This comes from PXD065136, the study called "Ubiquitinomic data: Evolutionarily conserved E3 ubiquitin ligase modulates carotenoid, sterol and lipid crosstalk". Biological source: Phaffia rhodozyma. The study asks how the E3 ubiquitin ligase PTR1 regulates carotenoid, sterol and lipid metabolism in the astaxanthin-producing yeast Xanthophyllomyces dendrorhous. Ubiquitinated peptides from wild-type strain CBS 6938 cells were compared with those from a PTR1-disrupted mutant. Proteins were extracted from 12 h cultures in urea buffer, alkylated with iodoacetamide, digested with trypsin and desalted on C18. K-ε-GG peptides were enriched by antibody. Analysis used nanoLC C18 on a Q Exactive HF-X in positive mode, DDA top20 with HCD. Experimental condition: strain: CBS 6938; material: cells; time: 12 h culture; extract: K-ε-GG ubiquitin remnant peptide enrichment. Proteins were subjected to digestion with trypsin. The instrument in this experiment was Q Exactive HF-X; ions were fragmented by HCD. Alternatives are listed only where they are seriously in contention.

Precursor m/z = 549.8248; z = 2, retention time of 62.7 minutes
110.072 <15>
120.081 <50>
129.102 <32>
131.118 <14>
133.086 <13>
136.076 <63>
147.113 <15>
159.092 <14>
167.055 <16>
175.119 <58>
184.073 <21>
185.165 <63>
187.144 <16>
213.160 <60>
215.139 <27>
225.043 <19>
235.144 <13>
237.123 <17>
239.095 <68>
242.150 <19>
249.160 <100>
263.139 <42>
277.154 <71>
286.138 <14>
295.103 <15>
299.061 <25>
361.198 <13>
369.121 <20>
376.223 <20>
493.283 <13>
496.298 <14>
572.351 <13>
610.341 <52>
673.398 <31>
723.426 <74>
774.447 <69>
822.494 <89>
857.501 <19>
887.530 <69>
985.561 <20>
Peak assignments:
ion	m/z
immonium H	110.072
immonium Y	136.076
y1	175.119
int(VL-CO)	185.165
int(VL)	213.160
int(YV-CO)	235.144
a2	249.160
int(YV)	263.139
b2	277.154
b3	376.223
y8++	493.283
y4	496.298
y5	610.341
y6	723.426
y7	822.494
y8	985.561
Peptide: IYVLNALHR, very strong
Precursor error: +0.4 ppm | Matched intensity: 55% | Backbone bonds with an ion: 6 of 8 | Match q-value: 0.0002 | From protein: Pre-mrna-processing-splicing factor (A0A0F7STH4) | Organism: Phaffia rhodozyma